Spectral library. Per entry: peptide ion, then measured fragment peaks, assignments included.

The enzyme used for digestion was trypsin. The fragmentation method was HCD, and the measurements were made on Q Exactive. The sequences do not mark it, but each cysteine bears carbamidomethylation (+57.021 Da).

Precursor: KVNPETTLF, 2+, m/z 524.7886
(752.392,100%) [b7-18]
(342.215,89%) [b3]
(770.401,89%) [b7]
(227.103,82%)
(651.348,64%) [b6-18]
(310.140,54%) [PET-18 internal]
(328.151,53%) [PET internal]
(325.186,43%) [b3-17]
(258.145,41%)
(411.187,41%)
(734.382,41%)
(837.440,40%)
(568.308,37%) [b5]
(185.165,34%)
(297.193,33%)
(185.128,33%)
(324.204,30%) [b3-18]
(393.177,29%)
(429.199,29%) [PETT internal]
(482.270,29%)
(187.144,29%)
(341.145,28%) [NPE internal]
(279.170,28%) [y2]
(507.221,27%)
(198.124,26%)
(212.103,26%)
(425.249,25%)
(669.358,25%) [b6]
(514.289,24%)
(201.124,24%)
(326.177,16%) [b6-18^2]
(195.076,16%)
(738.380,16%)
(324.120,15%)
(424.181,15%)
(439.268,15%) [b4]
(253.093,15%)
(341.076,15%)
(199.108,14%)
(213.160,13%)
Match confidence: very high